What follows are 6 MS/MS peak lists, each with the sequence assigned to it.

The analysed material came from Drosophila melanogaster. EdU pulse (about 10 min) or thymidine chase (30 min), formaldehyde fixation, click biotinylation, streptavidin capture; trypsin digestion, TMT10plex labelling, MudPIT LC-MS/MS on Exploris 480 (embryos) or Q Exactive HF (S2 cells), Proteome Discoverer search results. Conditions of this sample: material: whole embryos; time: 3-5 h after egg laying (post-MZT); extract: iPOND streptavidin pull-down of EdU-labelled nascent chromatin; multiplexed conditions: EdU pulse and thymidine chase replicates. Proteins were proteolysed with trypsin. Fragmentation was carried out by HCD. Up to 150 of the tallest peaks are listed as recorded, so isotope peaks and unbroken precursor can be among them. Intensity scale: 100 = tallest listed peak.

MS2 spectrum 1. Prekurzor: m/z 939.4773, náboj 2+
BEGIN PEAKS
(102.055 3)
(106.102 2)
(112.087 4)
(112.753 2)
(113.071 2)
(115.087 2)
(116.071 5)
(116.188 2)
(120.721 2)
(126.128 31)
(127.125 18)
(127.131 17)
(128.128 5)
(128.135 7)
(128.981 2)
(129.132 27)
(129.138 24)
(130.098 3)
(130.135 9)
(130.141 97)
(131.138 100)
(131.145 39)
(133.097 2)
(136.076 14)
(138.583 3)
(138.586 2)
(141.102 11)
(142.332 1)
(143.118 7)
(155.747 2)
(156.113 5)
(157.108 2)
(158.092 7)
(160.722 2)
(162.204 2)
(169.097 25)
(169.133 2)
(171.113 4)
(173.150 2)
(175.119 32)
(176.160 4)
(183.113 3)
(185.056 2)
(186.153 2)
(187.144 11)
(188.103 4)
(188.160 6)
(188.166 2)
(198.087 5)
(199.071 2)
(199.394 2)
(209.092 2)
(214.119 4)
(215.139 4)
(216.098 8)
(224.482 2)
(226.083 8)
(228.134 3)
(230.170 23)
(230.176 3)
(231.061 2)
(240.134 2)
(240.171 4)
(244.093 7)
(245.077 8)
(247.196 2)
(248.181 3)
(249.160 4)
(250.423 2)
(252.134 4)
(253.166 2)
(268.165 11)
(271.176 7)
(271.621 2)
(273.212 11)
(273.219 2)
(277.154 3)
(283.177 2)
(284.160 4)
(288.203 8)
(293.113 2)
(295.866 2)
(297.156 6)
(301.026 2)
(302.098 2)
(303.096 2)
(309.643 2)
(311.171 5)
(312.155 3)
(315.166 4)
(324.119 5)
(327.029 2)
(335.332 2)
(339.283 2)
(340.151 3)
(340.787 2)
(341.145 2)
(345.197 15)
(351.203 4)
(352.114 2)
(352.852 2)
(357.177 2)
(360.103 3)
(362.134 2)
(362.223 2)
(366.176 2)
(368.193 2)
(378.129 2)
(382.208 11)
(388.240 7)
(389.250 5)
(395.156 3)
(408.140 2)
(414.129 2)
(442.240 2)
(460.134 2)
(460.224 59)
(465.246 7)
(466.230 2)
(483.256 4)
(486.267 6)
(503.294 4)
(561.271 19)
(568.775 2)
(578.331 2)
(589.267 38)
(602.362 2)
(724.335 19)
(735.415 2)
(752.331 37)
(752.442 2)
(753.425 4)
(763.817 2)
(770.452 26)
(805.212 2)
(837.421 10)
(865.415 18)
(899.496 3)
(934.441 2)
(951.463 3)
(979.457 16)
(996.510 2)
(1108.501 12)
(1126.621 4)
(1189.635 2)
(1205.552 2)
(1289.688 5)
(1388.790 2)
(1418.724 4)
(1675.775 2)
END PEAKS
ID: [TMT6plex]-DDEYLNEPAVNTIR - 99%
Matched peaks:
102.055 imm E
112.087 imm R-NH3
126.128 tag reporter
127.125 tag reporter
127.131 tag reporter
128.128 tag reporter
128.135 tag reporter
129.132 tag reporter
129.138 tag reporter
130.135 tag reporter
130.141 tag reporter
131.138 tag reporter
131.145 tag reporter
136.076 imm Y
141.102 internal PA-CO
143.118 internal AV-CO
157.108 y1-H2O
158.092 y1-NH3
169.097 internal PA
171.113 internal AV
175.119 y1
187.144 internal TI-CO
188.103 internal NT-CO
198.087 internal NT-H2O
214.119 internal VN
215.139 internal TI
216.098 internal NT
226.083 internal NE-H2O
228.134 internal LN
230.170 whole tag
244.093 internal NE
245.077 internal DE
249.160 internal YL-CO
268.165 internal PAV
271.176 y2-NH3
277.154 internal YL
288.203 y2
293.113 internal EY
297.156 internal VNT-H2O
315.166 internal VNT
341.145 internal NEP
345.197 b1
357.177 internal LNE
382.208 internal PAVN
389.250 y3
408.140 internal DEY
460.224 b2
483.256 internal PAVNT
486.267 y4-NH3
503.294 y4
561.271 a3
589.267 b3
602.362 y5
724.335 a4
752.331 b4
752.442 y7-H2O
753.425 y7-NH3
770.452 y7
837.421 a5
865.415 b5
899.496 y8
951.463 a6
979.457 b6
996.510 y9-NH3
1108.501 b7
1126.621 y10
1205.552 b8
1289.688 y11
1418.724 y12

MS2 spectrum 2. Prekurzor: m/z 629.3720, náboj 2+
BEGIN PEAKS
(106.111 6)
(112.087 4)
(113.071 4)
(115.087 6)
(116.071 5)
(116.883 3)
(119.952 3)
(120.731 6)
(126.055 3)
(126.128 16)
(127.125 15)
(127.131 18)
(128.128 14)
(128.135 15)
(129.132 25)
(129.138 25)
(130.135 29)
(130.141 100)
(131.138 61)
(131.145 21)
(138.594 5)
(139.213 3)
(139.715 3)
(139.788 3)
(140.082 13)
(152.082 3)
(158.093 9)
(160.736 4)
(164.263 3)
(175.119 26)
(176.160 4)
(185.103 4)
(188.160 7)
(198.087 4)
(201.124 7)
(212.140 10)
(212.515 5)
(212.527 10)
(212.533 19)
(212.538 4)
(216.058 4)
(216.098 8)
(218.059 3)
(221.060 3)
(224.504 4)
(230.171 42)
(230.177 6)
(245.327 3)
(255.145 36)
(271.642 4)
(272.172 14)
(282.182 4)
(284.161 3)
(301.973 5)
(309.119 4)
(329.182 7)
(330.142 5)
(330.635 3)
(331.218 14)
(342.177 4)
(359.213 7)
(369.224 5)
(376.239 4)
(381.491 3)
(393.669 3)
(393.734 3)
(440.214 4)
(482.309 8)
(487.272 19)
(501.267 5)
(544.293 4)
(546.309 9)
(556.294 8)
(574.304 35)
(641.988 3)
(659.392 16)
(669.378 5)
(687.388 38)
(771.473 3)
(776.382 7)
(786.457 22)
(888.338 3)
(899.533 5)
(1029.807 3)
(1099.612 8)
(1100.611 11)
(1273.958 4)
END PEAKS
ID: [TMT6plex]-EQSLVLSPR - 99%
Matched peaks:
112.087 imm R-NH3
126.128 tag reporter
127.125 tag reporter
127.131 tag reporter
128.128 tag reporter
128.135 tag reporter
129.132 tag reporter
129.138 tag reporter
130.135 tag reporter
130.141 tag reporter
131.138 tag reporter
131.145 tag reporter
158.093 y1-NH3
175.119 y1
198.087 internal QS-H2O
201.124 internal SL
216.098 internal QS
230.171 whole tag
255.145 y2-NH3
272.172 y2
329.182 internal QSL
331.218 a1
342.177 y3-NH3
359.213 b1
487.272 b2
546.309 a3
556.294 b3-H2O
574.304 b3
659.392 a4
669.378 b4-H2O
687.388 b4
771.473 y7
786.457 b5
899.533 b6

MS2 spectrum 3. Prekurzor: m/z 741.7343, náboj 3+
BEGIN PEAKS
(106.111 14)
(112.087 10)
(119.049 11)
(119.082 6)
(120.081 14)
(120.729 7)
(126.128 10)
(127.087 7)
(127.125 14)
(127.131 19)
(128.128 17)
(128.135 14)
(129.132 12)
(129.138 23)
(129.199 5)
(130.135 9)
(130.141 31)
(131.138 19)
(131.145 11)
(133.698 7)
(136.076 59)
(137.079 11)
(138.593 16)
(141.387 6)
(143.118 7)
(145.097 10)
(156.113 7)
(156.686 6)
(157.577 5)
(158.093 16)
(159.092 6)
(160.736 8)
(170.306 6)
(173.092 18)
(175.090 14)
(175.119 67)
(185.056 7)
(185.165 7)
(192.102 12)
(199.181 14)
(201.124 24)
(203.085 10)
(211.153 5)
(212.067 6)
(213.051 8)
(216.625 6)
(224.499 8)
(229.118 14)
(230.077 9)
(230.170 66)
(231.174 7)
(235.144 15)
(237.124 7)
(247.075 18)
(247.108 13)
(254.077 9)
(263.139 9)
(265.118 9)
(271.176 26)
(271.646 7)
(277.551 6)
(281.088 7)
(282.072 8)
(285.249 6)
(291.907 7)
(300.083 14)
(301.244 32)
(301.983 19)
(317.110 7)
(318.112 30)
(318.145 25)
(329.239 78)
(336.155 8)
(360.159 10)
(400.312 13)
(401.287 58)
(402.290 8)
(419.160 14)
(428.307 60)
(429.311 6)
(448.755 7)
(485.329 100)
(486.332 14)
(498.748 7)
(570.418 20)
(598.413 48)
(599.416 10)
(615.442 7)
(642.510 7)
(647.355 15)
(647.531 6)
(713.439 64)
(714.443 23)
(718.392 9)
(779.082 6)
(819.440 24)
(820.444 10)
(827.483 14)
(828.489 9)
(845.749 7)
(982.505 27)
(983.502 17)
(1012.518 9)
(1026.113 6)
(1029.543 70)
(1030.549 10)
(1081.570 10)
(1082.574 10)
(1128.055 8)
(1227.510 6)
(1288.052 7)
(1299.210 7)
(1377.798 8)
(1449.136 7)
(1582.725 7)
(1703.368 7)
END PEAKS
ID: [TMT6plex]-VVGIDNSDIVYTAMDIIR - 99%
Matched peaks:
112.087 imm R-NH3
126.128 tag reporter
127.125 tag reporter
127.131 tag reporter
128.128 tag reporter
128.135 tag reporter
129.132 tag reporter
129.138 tag reporter
130.135 tag reporter
130.141 tag reporter
131.138 tag reporter
131.145 tag reporter
136.076 imm Y
137.079 imm Y isotope
145.097 internal TA-CO
158.093 y1-NH3
173.092 internal TA
175.090 internal AM-CO
175.119 y1
201.124 internal ID-CO
203.085 internal AM
229.118 internal ID
230.077 internal DN
230.170 whole tag
231.174 whole tag isotope
235.144 internal VY-CO
237.124 internal YT-CO
247.075 internal MD
247.108 internal YT-H2O
263.139 internal VY
265.118 internal YT
271.176 y2-NH3
301.244 a1
317.110 internal DNS
318.112 internal AMD
318.145 internal YTA-H2O
329.239 b1
336.155 internal YTA
360.159 internal MDI
400.312 a2
401.287 y3
402.290 y3 isotope
419.160 internal TAMD
428.307 b2
429.311 b2 isotope
485.329 b3
486.332 b3 isotope
570.418 a4
598.413 b4
599.416 b4 isotope
647.355 y5
713.439 b5
714.443 b5 isotope
718.392 y6
819.440 y7
820.444 y7 isotope
827.483 b6
828.489 b6 isotope
982.505 y8
983.502 y8 isotope
1012.518 b8-NH3
1029.543 b8
1030.549 b8 isotope
1081.570 y9
1082.574 y9 isotope

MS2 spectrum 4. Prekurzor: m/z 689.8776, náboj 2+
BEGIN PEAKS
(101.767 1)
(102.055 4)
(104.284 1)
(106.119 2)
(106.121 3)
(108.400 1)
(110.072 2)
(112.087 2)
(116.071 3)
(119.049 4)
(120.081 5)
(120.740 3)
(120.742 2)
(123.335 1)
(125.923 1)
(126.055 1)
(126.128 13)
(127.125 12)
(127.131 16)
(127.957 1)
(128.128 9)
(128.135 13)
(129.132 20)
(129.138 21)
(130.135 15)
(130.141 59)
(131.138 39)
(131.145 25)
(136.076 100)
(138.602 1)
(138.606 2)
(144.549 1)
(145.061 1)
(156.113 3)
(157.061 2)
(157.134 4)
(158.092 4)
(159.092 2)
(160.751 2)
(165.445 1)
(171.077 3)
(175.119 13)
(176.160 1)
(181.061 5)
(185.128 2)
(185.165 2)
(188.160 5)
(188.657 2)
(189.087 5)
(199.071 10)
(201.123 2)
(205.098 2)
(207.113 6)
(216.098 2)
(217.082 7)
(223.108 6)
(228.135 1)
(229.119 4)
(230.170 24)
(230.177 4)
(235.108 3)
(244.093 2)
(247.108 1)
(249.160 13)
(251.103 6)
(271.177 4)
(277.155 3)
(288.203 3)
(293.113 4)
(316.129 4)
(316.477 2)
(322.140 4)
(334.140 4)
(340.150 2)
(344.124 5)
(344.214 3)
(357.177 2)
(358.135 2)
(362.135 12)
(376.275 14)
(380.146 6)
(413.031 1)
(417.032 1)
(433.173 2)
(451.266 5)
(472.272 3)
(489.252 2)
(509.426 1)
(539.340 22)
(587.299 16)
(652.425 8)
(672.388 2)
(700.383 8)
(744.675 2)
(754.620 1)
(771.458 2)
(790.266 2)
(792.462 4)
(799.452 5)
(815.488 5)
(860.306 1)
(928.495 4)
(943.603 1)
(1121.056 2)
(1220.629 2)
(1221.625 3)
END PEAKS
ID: [TMT6plex]-NQDLVEYLR - 99%
Matched peaks:
102.055 imm E
112.087 imm R-NH3
126.128 tag reporter
127.125 tag reporter
127.131 tag reporter
128.128 tag reporter
128.135 tag reporter
129.132 tag reporter
129.138 tag reporter
130.135 tag reporter
130.141 tag reporter
131.138 tag reporter
131.145 tag reporter
136.076 imm Y
158.092 y1-NH3
175.119 y1
230.170 whole tag
271.177 y2-NH3
288.203 y2
344.214 b1
357.177 internal QDL
451.266 y3
472.272 b2
587.299 b3
672.388 a4
700.383 b4
771.458 a5
792.462 y6
799.452 b5
928.495 b6

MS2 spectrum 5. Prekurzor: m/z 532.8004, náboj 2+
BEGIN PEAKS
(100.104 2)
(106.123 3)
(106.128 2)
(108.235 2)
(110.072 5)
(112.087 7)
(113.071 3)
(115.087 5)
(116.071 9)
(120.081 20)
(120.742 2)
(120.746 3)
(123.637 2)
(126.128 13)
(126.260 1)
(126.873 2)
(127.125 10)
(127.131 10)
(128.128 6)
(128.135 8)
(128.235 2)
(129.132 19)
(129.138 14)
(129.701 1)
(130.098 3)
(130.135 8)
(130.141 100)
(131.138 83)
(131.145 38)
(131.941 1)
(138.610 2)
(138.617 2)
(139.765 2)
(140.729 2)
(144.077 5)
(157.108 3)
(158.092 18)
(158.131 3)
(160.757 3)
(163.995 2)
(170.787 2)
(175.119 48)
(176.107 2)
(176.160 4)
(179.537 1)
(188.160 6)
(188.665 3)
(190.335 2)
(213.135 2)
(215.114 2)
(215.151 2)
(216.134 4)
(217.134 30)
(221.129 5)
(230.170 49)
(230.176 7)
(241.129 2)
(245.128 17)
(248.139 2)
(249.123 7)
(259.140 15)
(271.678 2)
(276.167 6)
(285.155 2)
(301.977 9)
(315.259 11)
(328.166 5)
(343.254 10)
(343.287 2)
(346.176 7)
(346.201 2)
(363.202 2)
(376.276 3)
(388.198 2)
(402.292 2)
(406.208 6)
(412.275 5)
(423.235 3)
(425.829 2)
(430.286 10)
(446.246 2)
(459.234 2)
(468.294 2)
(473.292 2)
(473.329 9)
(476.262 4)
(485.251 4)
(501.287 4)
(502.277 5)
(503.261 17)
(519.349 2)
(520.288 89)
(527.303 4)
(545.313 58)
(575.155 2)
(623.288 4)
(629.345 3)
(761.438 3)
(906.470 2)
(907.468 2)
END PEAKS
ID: [TMT6plex]-ISDPFTR - 99%
Matched peaks:
112.087 imm R-NH3
120.081 imm F
126.128 tag reporter
127.125 tag reporter
127.131 tag reporter
128.128 tag reporter
128.135 tag reporter
129.132 tag reporter
129.138 tag reporter
130.135 tag reporter
130.141 tag reporter
131.138 tag reporter
131.145 tag reporter
157.108 y1-H2O
158.092 y1-NH3
175.119 y1
217.134 internal PF-CO
221.129 internal FT-CO
230.170 whole tag
245.128 internal PF
249.123 internal FT
259.140 y2-NH3
276.167 y2
315.259 a1
328.166 internal PFT-H2O
343.254 b1
346.176 internal PFT
402.292 a2
406.208 y3-NH3
412.275 b2-H2O
423.235 y3
430.286 b2
502.277 y4-H2O
503.261 y4-NH3
520.288 y4
527.303 b3-H2O
545.313 b3

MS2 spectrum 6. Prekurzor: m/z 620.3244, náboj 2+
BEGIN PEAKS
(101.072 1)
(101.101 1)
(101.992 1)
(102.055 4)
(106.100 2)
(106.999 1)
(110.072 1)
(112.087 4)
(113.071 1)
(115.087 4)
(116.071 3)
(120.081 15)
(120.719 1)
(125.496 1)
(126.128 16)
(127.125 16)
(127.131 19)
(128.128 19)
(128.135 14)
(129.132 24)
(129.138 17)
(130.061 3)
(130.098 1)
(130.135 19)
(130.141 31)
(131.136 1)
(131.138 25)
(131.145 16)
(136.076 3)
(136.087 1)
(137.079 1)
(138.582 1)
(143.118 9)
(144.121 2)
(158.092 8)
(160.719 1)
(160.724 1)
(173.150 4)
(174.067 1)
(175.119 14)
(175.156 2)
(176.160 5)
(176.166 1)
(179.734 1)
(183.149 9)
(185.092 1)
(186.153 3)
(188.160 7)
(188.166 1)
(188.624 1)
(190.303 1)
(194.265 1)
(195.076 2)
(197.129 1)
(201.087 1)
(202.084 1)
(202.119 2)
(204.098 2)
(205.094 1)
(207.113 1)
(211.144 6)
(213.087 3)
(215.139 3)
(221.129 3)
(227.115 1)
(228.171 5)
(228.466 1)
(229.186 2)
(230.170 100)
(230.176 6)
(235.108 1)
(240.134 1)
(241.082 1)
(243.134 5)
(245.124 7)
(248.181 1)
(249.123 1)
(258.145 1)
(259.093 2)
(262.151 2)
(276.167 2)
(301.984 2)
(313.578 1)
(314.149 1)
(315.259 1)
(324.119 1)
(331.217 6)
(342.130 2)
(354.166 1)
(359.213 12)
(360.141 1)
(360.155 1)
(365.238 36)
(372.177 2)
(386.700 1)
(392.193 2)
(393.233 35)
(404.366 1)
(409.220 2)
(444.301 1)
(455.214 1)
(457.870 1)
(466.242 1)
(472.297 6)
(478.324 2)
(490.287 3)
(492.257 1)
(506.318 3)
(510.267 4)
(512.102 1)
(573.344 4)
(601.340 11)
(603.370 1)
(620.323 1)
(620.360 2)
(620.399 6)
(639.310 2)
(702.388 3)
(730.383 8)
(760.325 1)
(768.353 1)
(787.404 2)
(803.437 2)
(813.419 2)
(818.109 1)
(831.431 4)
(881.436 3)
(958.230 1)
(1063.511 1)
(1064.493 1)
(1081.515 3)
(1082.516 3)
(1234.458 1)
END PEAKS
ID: [TMT6plex]-ELEETFSR - 99%
Matched peaks:
102.055 imm E
112.087 imm R-NH3
120.081 imm F
126.128 tag reporter
127.125 tag reporter
127.131 tag reporter
128.128 tag reporter
128.135 tag reporter
129.132 tag reporter
129.138 tag reporter
130.135 tag reporter
130.141 tag reporter
131.136 tag reporter
131.138 tag reporter
131.145 tag reporter
158.092 y1-NH3
175.119 y1
230.170 whole tag
245.124 y2-NH3
262.151 y2
331.217 a1
342.130 internal EET-H2O
354.166 internal LEE-H2O
359.213 b1
360.141 internal EET
372.177 internal LEE
392.193 y3-NH3
409.220 y3
444.301 a2
472.297 b2
492.257 y4-H2O
510.267 y4
573.344 a3
601.340 b3
620.323 precursor^2
639.310 y5
702.388 a4
730.383 b4
768.353 y6
803.437 a5
813.419 b5-H2O
831.431 b5
881.436 y7